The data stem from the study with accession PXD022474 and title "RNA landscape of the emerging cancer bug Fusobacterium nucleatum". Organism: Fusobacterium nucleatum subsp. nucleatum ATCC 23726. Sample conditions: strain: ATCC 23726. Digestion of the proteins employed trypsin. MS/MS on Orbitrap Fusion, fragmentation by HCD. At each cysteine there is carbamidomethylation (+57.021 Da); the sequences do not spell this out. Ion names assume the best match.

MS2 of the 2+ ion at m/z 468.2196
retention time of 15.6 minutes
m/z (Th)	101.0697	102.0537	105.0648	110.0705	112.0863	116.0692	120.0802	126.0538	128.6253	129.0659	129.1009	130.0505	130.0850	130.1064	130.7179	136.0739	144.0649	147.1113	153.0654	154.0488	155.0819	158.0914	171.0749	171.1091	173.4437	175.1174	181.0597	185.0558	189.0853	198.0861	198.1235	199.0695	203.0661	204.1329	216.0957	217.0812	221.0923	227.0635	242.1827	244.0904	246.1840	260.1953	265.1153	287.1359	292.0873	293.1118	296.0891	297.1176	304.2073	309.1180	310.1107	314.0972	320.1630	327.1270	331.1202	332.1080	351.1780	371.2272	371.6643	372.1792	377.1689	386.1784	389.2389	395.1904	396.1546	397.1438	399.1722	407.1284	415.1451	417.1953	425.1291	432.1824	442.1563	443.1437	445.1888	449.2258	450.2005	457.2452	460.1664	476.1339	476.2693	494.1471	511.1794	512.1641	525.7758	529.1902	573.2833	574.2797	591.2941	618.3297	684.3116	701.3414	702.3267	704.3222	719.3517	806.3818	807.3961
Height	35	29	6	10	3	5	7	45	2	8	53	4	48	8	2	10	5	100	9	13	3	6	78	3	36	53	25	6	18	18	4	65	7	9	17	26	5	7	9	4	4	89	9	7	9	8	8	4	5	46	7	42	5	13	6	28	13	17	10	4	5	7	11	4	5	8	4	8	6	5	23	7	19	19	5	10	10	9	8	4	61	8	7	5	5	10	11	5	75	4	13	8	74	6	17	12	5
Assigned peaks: 101.0697 imm. Q | 102.0537 a1 | 129.1009 y1-18 | 130.0850 y1-17 | 147.1113 y1 | 185.0558 internal DS-18 | 189.0853 a2 | 198.0861 internal SQ-18 | 199.0695 b2-18 | 203.0661 internal DS | 216.0957 internal SQ | 217.0812 b2 | 242.1827 y2-18 | 244.0904 internal QD | 260.1953 y2 | 314.0972 internal DSE-18 | 327.1270 b3-18 | 331.1202 internal SQD | 332.1080 internal DSE | 351.1780 y6-18^2 | 371.2272 y3-18 | 389.2389 y3 | 395.1904 y7-17^2 | 442.1563 b4-18 | 443.1437 b4-17 | 445.1888 internal DSEI | 460.1664 b4 | 476.2693 y4 | 529.1902 b5-18 | 573.2833 y5-18 | 591.2941 y5 | 701.3414 y6-18 | 702.3267 y6-17 | 719.3517 y6 | 806.3818 y7
Rank 1: ESQDSEIK (0.99)
Modifications: none; Formula: C37H62N10O18; Calculated monoisotopic mass: 934.4244 Da; Mass error: +0.3 ppm; Share of listed intensity explained: 60%; Cleavages seen: 7 of 7; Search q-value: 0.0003; Protein match: Uncharacterized protein (HMPREF0397_0092, D5RA57); Neutral mass: 934.425 Da